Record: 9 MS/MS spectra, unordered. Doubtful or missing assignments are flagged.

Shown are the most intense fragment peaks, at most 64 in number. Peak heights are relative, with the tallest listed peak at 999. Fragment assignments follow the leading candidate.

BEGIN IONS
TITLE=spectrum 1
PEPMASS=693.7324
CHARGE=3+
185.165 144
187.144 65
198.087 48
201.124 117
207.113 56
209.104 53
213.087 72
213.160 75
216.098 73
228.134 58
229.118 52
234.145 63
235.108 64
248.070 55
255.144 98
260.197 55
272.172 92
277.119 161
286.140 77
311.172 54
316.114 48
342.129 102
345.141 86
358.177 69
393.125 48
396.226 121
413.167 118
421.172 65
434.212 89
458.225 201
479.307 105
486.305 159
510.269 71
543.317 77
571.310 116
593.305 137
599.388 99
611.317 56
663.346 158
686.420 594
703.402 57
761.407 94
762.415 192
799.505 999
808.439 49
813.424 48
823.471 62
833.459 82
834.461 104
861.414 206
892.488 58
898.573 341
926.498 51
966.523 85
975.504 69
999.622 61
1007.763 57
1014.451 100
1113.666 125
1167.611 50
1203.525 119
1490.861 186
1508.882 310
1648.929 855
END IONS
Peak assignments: y2 +PR (272.172), y4 +TL (486.305), y5 +I (599.388), y6 +S (686.420), y7 +I (799.505), y8 +V (898.573), y9 +T (999.622), y10 +N (1113.666), y14 (1508.882), b2 +IS (201.124), b4 +QE (458.225), b5 +L (571.310), b9 (966.523), y2-NH3 (255.144), y14-H2O (1490.861), b3-H2O (311.172), a5 (543.317), int VI-CO (185.165), int SQ-H2O (198.087), int VI (213.160), int SQ (216.098), int SQE (345.141), int PGLQ (396.226), int PGLQN (510.269), int PGLQNT (611.317)
Proposed sequence: ISQELPGLQNTVISITLPR 99%
Calculated mass: 2078.1736 Da | Mass error: +0.9 ppm | Cleavages seen: 11 of 18 | Species: Saccharomyces cerevisiae | Order not fixed by the main ion series: I1-S2, Q3-E4, P6-Q9, T16-L17, P18-R19

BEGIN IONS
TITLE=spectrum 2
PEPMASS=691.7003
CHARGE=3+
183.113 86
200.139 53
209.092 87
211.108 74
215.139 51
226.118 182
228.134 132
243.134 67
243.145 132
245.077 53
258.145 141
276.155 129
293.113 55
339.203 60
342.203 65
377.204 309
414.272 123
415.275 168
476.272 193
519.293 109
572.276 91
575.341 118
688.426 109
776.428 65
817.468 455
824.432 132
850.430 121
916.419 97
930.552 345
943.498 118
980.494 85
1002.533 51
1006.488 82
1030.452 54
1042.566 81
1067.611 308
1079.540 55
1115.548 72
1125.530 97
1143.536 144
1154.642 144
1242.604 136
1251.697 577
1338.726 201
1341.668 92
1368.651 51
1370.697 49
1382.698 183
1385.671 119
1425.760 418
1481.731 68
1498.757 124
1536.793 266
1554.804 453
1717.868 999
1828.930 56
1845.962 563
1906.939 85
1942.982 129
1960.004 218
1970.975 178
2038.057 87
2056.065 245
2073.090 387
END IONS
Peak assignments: y2 +EK (276.155), y3 +T (377.204), y4 +V (476.272), y5 +V (575.341), y6 +L (688.426), y7 +E (817.468), y8 +I (930.552), y9 +H (1067.611), y10 +S (1154.642), y11 +P (1251.697), y12 +S (1338.726), y13 +S (1425.760), y14 +E (1554.804), y15 +Y (1717.868), y16 +K (1845.962), y17 +N (1960.004), b2 +IN (228.134), b4 +KY (519.293), b9 (1006.488), b10 +H (1143.536), b10^2 (572.276), b12 +IE (1385.671), b13 +L (1498.757), y2-H2O (258.145), y14-H2O (1536.793), y15-H2O^2 (850.430), y16-NH3 (1828.930), y17-NH3 (1942.982), b2-NH3 (211.108), b3-NH3 (339.203), b10-H2O (1125.530), b12-NH3 (1368.651), b13-NH3 (1481.731), a2 (200.139), a10 (1115.548), parent (2073.090), int IE-CO (215.139), int IE (243.134), int NK (243.145), int YE (293.113), int ELV (342.203)
Proposed sequence: INKYESSPSHIELVVTEK 99%
Calculated mass: 2072.0790 Da | Mass error: +0.0 ppm | Cleavages seen: 16 of 17 | Order not fixed by the main ion series: E17-K18

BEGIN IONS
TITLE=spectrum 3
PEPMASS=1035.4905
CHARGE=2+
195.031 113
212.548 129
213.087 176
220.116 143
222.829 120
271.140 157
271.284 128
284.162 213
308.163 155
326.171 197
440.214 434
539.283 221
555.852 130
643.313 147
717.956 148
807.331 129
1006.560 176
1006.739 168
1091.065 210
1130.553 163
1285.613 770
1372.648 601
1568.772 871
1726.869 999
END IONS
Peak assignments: y11 (1285.613), y11^2 (643.313), y12 +S (1372.648), y14 +PV (1568.772), int PVS (284.162), int EPV-H2O (308.163), int EPV (326.171)
Proposed sequence: SDIGEPVSPLDSSVFDFMK 60%

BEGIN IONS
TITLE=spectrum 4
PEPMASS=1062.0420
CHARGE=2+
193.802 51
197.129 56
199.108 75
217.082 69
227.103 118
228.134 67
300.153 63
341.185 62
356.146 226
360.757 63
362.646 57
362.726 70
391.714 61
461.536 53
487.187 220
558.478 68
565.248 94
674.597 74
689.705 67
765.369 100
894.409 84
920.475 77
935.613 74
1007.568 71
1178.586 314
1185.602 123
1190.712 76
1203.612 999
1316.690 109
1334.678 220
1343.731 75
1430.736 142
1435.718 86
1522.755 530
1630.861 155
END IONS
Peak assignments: y5 (565.248), y7 +SL (765.369), y8 +E (894.409), y11 +PLV (1203.612), y12 +I (1316.690), y13 +N (1430.736), y15 +SI (1630.861), b2 +TD (217.082), b8 (920.475), y11-H2O (1185.602), int IN (228.134)
Proposed sequence: TDLYSINIPLVESLSDDTK 90%
Calculated mass: 2122.0681 Da | Mass error: +0.6 ppm | Cleavages seen: 8 of 18 | Species: Saccharomyces cerevisiae | Order not fixed by the main ion series: T1-D2, L3-Y4, S5-I6, P9-V11, S13-L14, S15-K19

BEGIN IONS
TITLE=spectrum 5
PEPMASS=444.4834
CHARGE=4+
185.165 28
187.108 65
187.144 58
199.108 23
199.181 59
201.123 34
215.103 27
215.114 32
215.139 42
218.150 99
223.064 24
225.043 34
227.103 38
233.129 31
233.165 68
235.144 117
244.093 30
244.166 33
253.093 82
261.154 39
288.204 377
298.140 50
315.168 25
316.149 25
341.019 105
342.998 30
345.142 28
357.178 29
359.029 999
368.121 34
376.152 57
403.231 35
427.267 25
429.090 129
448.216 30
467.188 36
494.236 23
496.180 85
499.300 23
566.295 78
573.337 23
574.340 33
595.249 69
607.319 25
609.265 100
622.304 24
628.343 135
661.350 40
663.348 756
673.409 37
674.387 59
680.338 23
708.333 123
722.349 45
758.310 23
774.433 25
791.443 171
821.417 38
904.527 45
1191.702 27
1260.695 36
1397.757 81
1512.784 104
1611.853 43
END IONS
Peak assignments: y2 +LR (288.204), y3 +D (403.231), y4 +Y (566.295), y5 +P (663.348), y6 +K (791.443), y7 +I (904.527), y9^2 +QI (573.337), y10 +D (1260.695), y11 +H (1397.757), y12 +D (1512.784), y13 +V (1611.853), b6 (758.310), a2 (235.144), int DQI (357.178), int DHD (368.121), int PYD (376.152), int VDHD (467.188), int HDQI (494.236), int DHDQ (496.180)
Proposed sequence: YVDHDQIIKPYDLR 99%
Calculated mass: 1773.9050 Da | Mass error: -0.3 ppm | Cleavages seen: 12 of 13 | Species: Saccharomyces cerevisiae | Order not fixed by the main ion series: L13-R14

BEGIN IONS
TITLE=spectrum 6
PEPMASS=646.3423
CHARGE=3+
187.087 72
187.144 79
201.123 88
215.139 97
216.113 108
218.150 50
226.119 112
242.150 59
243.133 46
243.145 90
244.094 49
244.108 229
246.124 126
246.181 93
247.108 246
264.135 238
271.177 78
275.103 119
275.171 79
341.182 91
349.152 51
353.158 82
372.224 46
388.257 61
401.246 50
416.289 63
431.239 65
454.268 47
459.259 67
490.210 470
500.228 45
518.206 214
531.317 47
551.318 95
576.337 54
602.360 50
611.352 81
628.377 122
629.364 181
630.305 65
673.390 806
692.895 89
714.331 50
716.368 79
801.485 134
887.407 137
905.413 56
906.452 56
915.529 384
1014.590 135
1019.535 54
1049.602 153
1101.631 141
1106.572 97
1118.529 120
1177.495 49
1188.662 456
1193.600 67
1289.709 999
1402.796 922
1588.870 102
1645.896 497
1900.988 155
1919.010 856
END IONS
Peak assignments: y2 +AK (218.150), y3 +G (275.171), y4 +L (388.257), y6 +TS (576.337), y7 +P (673.390), y8 +K (801.485), y8^2 (401.246), y9 +N (915.529), y10 +V (1014.590), y11 +S (1101.631), y11^2 (551.318), y12 +S (1188.662), y13 +T (1289.709), y14 +L (1402.796), y15 +W (1588.870), y16 +G (1645.896), b3 +QYG (349.152), y2-NH3 (201.123), y14-H2O^2 (692.895), b2-NH3 (275.103), b4-NH3 (518.206), b5-H2O (630.305), b8-H2O (905.413), b10-H2O (1118.529), a2 (264.135), int LT-CO (187.144), int LT (215.139), int GW-CO (216.113), int LGA (242.150), int NK (243.145), int GW (244.108)
Proposed sequence: QYGWLTSSVNKPTSLGAK 99%
Calculated mass: 1936.0054 Da | Mass error: -0.2 ppm | Cleavages seen: 14 of 17 | Species: Saccharomyces cerevisiae | Order not fixed by the main ion series: Q1-Y2, T13-S14, A17-K18

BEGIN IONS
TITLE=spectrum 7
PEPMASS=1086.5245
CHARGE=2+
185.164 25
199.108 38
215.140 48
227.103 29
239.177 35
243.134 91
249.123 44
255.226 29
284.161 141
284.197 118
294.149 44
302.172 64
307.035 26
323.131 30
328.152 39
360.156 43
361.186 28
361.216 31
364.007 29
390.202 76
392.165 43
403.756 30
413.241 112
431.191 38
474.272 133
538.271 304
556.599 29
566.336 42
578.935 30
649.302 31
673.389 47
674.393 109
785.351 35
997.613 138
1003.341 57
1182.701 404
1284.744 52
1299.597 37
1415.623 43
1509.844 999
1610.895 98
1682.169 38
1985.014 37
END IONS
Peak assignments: y2 +M[+15.9949]K (294.149), y4 +PF (538.271), y10 (1299.597), b3 +STI (302.172), y4-CH4SO (474.272), y5-H2O (649.302), b3-H2O (284.161)
Proposed sequence: STILETLDNEFELEPFM[+15.9949]K 60%

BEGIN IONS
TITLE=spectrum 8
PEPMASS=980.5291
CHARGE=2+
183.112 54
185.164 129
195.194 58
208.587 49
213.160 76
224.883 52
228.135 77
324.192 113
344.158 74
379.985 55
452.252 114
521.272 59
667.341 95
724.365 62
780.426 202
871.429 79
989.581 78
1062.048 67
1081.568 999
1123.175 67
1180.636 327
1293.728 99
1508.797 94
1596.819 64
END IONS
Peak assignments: y6 (724.365), y7 +F (871.429), y9 +PI (1081.568), y10 +V (1180.636), y13 +SQI (1508.797), b3 +[-17.0265]-QLV (324.192), b4 +Q (452.252), b6 +SQ (667.341), b7 +I (780.426), b12 (1293.728), b5-H2O (521.272), int LV-CO (185.164), int LV (213.160), int VQ (228.135), int QSQ (344.158)
Proposed sequence: [-17.0265]-QLVQSQIVPIFGYSELR 99%
Calculated mass: 1959.0466 Da | Mass error: -1.5 ppm | Cleavages seen: 8 of 16 | Species: Saccharomyces cerevisiae | Order not fixed by the main ion series: Q1-V3, S5-Q6, P9-I10, Y13-R17

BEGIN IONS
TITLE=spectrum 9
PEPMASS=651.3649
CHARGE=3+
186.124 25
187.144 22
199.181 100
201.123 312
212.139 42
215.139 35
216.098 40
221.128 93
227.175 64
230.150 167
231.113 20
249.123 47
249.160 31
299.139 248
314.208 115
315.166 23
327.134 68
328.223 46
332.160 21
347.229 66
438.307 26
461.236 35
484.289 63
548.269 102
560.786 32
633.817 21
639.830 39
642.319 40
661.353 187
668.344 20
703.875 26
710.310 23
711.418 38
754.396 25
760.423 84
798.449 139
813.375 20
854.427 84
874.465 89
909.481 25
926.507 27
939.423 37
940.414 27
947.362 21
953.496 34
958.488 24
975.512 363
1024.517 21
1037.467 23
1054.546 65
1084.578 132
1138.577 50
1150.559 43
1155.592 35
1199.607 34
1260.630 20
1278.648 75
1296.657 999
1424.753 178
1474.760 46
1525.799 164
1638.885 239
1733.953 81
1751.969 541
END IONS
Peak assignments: y3 +SIK (347.229), y4 +H (484.289), y6 +NL (711.418), y7 +S (798.449), y8 +Q (926.507), y10 +GT (1084.578), y11 +D (1199.607), y12 +P (1296.657), y13 +K (1424.753), y14 +T (1525.799), y15 +L (1638.885), y16 +L (1751.969), b2 +SI (201.123), b3 +L (314.208), y8-NH3 (909.481), y12-H2O (1278.648), y12-H2O^2 (639.830), y13-H2O^2 (703.875), y14-H2O^2 (754.396), y16-H2O (1733.953), int LT-CO (187.144), int IL-CO (199.181), int TK-H2O (212.139), int LT (215.139), int QS (216.098), int IL (227.175), int TK (230.150), int SNL (315.166), int LLT (328.223)
Proposed sequence: SILLTKPDGTQSNLHSIK 99%
Calculated mass: 1951.0738 Da | Mass error: -0.5 ppm | Cleavages seen: 12 of 17 | Species: Saccharomyces cerevisiae | Order not fixed by the main ion series: S1-I2, G9-T10, N13-L14, S16-K18

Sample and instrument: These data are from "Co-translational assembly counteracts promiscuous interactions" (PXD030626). Species of origin: Saccharomyces cerevisiae. Cleavage enzyme: trypsin. The mass spectrometer used for acquisition was Orbitrap Fusion Lumos. Peaks come from MaxQuant's processed lists, in which most multiply charged fragments are given as 1+.